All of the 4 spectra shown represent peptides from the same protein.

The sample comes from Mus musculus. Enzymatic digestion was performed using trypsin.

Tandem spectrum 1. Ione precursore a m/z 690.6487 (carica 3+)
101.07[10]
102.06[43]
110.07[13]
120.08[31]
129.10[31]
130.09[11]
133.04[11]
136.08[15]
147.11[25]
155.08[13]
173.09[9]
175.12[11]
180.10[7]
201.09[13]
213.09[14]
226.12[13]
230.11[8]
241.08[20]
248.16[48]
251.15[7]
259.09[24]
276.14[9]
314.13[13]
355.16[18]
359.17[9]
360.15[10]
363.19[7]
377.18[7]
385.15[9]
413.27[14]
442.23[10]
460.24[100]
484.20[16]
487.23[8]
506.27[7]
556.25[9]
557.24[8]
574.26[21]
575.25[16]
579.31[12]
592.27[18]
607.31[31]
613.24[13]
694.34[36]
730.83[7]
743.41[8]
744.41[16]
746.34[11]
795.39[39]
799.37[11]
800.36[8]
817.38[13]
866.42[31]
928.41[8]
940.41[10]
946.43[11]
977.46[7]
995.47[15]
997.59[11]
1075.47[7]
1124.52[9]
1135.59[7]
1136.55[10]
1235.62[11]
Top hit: QFTQSPGAEEEATSFPDTK (99%)
What each peak is: y1 147.11 | y2 248.16 | y3 363.19 | y4 460.24 | y5 607.31 | y6 694.34 | y7 795.39 | y8 866.42 | y9 995.47 | y10 1124.52 | b2 276.14 | b3 377.18 | b5 592.27 | b7 746.34 | b8 817.38 | b9 946.43 | b10 1075.47 | y1-H2O 129.10 | y1-NH3 130.09 | y3-H2O^2+ 173.09 | y4-H2O 442.23 | y9-H2O 977.46 | y14-H2O^2+ 730.83 | b3-H2O 359.17 | b3-NH3 360.15 | b4-H2O 487.23 | b5-H2O 574.26 | b5-NH3 575.25 | b8-H2O 799.37 | b8-NH3 800.36 | b9-H2O 928.41 | a1 101.07 | int(PG) 155.08 | int(AE) 201.09 | int(PD) 213.09 | int(PGA) 226.12 | int(TQ) 230.11 | int(EE-H2O) 241.08 | int(EE) 259.09 | int(PDT) 314.13 | int(PGAE) 355.16 | int(PGAEE) 484.20 | int(PGAEEE) 613.24 | imm E 102.06 | imm F 120.08

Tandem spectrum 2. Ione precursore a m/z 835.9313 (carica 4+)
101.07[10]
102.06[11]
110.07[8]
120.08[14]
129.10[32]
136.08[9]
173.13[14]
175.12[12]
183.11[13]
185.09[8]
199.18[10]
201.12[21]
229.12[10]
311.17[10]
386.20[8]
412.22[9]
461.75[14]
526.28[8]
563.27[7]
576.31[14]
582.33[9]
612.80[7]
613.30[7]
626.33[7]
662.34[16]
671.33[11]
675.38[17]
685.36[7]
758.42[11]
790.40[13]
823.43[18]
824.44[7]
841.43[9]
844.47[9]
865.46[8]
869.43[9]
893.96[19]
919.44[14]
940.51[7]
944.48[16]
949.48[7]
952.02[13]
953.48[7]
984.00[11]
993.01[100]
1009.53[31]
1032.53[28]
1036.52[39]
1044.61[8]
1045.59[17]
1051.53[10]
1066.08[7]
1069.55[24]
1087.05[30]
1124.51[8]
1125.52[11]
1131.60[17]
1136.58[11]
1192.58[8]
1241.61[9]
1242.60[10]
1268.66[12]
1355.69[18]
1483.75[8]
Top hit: VTQGPVSATVEVTSPTGFVQSHVLEDVSQSVR (99%)
What each peak is: y1 175.12 | y5 576.31 | y6 675.38 | y7 790.40 | y8 919.44 | y9 1032.53 | y10 1131.60 | y11 1268.66 | y12 1355.69 | y13 1483.75 | y16^2+ 893.96 | y17^2+ 944.48 | y18^2+ 993.01 | y18^3+ 662.34 | y19^2+ 1036.52 | y20^2+ 1087.05 | y21^2+ 1136.58 | y27^3+ 953.48 | b2 201.12 | b4 386.20 | b6 582.33 | b9 841.43 | b10 940.51 | b11 1069.55 | y18-H2O^2+ 984.00 | y22-NH3^2+ 1192.58 | b2-H2O 183.11 | b3-H2O 311.17 | b9-H2O 823.43 | b11-H2O 1051.53 | a2 173.13 | int(SP) 185.09 | int(VE) 229.12 | imm Q 101.07 | imm E 102.06 | imm H 110.07 | imm F 120.08

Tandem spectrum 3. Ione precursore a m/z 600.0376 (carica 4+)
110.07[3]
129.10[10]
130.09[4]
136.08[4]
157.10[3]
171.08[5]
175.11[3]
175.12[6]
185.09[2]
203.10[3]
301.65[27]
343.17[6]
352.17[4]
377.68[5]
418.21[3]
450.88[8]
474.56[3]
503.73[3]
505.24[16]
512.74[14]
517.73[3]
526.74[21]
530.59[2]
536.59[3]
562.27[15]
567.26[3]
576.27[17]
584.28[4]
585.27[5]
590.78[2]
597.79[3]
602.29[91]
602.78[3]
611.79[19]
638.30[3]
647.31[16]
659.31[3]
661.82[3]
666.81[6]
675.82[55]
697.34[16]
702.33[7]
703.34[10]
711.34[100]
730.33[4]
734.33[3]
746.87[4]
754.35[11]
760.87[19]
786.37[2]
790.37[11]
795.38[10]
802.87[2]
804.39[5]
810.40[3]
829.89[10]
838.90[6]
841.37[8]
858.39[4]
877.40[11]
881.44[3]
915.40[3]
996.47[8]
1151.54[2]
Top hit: ESYRGHQGHVAAGAVSSTPSNER (99%)
What each peak is: y1 175.12 | y3 418.21 | y4 505.24 | y5 602.29 | y5^2+ 301.65 | y6 703.34 | y6^2+ 352.17 | y7 790.37 | y8 877.40 | b6 730.33 | b7 858.39 | b8 915.40 | b9^2+ 526.74 | b10 1151.54 | b10^2+ 576.27 | b11^2+ 611.79 | b12^2+ 647.31 | b13^2+ 675.82 | b13^3+ 450.88 | b14^2+ 711.34 | b14^3+ 474.56 | b15^2+ 760.87 | b16^2+ 804.39 | b16^3+ 536.59 | y5-H2O 584.28 | y5-NH3 585.27 | y6-H2O^2+ 343.17 | b9-H2O^2+ 517.73 | b10-H2O^2+ 567.26 | b11-H2O^2+ 602.78 | b12-H2O^2+ 638.30 | b13-H2O^2+ 666.81 | b14-H2O^2+ 702.33 | b16-H2O^2+ 795.38 | b17-H2O^2+ 838.90 | int(PS-CO) 157.10 | int(PS) 185.09 | imm H 110.07 | imm Y 136.08

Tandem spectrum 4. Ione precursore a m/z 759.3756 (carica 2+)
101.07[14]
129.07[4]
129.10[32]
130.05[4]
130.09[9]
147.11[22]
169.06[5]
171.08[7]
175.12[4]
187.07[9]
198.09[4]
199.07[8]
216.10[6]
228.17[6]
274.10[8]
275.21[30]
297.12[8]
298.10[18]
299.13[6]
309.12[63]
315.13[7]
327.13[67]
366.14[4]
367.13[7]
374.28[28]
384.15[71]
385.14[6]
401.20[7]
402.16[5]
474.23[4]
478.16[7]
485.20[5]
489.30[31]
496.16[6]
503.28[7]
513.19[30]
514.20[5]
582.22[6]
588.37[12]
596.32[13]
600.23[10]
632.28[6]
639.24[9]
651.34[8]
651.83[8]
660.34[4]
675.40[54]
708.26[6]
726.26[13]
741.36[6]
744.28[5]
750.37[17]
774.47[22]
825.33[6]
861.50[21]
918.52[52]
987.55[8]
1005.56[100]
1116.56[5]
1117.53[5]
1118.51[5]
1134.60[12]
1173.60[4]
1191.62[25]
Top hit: [-17.0265]-QSQGESGSVSVDVKK (99%)
What each peak is: y1 147.11 | y2 275.21 | y3 374.28 | y4 489.30 | y5 588.37 | y6 675.40 | y7 774.47 | y8 861.50 | y9 918.52 | y10 1005.56 | y10^2+ 503.28 | y11 1134.60 | y12 1191.62 | y12^2+ 596.32 | y13^2+ 660.34 | b2 199.07 | b3 327.13 | b4 384.15 | b5 513.19 | b6 600.23 | b8 744.28 | y1-H2O 129.10 | y1-NH3 130.09 | y10-H2O 987.55 | y12-H2O 1173.60 | y13-H2O^2+ 651.34 | y13-NH3^2+ 651.83 | b3-H2O 309.12 | b4-H2O 366.14 | b4-NH3 367.13 | b5-NH3 496.16 | b6-H2O 582.22 | b7-H2O 639.24 | b8-H2O 726.26 | b9-H2O 825.33 | a2 171.08 | a3 299.13 | a5 485.20 | parent-H2O^2+ 750.37 | int(GE-H2O) 169.06 | int(GE) 187.07 | int(SQ-H2O) 198.09 | int(SQ) 216.10 | int(VK) 228.17 | int(GES) 274.10 | int(QGE-H2O) 297.12 | int(QGE) 315.13 | int(VSVD) 401.20 | int(SQGE) 402.16 | imm Q 101.07

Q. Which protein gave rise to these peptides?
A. Synemin (Synm, Q70IV5).